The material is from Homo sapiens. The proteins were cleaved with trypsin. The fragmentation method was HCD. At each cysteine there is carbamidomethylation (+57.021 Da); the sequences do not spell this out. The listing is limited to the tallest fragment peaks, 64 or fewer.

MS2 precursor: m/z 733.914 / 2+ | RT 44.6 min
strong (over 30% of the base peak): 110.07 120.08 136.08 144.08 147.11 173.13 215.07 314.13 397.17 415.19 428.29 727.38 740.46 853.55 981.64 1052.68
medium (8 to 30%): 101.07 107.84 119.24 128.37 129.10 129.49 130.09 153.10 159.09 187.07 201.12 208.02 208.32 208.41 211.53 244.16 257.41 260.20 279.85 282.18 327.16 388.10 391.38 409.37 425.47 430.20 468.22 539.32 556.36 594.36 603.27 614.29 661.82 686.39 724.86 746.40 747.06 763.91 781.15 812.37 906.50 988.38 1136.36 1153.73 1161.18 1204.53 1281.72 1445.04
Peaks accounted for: y4 at 428.29; y7 at 740.46; y8 at 853.55; b4-H2O at 397.17; b3 at 314.13; b4 at 415.19; b2 at 215.07; y1 at 147.11; b5-H2O at 468.22; y1-H2O at 129.10; y5 at 556.36; imm Q at 101.07; y2 at 260.20; y1-NH3 at 130.09; y5-NH3 at 539.32; internal-PAL at 282.18; a2 at 187.07
Best match: (+42.01)-GDVTAQIALQPALK
Match confidence: 0.99
Modifications: acetylation on the N-terminus; Calculated mass: 1465.8140 Da; Share of listed intensity explained: 42%; Bonds covered: 9 of 13; Source protein: Superoxide dismutase [Mn], mitochondrial (SOD2, P04179); Species: Homo sapiens; Order not shown by the fragments: G1-D2, A5-Q6, A8-L9, P11-A12